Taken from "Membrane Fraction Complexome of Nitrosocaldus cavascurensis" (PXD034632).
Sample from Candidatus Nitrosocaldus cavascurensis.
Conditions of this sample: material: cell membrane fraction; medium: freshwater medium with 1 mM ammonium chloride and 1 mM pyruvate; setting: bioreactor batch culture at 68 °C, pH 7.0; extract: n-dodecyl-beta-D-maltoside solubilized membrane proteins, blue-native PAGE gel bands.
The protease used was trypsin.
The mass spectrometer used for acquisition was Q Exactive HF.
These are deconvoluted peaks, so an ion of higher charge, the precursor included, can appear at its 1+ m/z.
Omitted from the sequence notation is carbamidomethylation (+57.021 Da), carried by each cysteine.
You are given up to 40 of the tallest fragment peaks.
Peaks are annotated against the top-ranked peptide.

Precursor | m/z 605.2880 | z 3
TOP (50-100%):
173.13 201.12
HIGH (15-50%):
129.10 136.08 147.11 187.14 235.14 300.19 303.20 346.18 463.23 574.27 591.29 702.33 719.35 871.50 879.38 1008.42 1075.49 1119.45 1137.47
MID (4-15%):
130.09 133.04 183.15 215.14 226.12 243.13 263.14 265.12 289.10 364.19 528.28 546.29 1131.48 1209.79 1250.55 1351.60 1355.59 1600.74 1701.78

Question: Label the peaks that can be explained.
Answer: y1 +K 147.11 | y3 +GV 303.20 | y4 +C 463.23 | y5 +Q 591.29 | y6 +Q 719.35 | y7 +C 879.38 | y8 +E 1008.42 | y9 +E 1137.47 | y10 +I 1250.55 | b2 +SI 201.12 | b3 +V 300.19 | y1-H2O 129.10 | y1-NH3 130.09 | y5-NH3 574.27 | y6-NH3 702.33 | y9-H2O 1119.45 | b5-H2O 546.29 | a2 173.13 | int(TI-CO) 187.14 | int(TI) 215.14 | int(VY-CO) 235.14 | int(IE) 243.13 | int(VY) 263.14 | int(YT) 265.12 | int(CQ) 289.10 | int(VYT-H2O) 346.18 | int(VYT) 364.19 | C(cam) immonium 133.04 | Y immonium 136.08

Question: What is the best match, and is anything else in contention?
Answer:
  SIVYTIEECQQCGVK, secure, 99%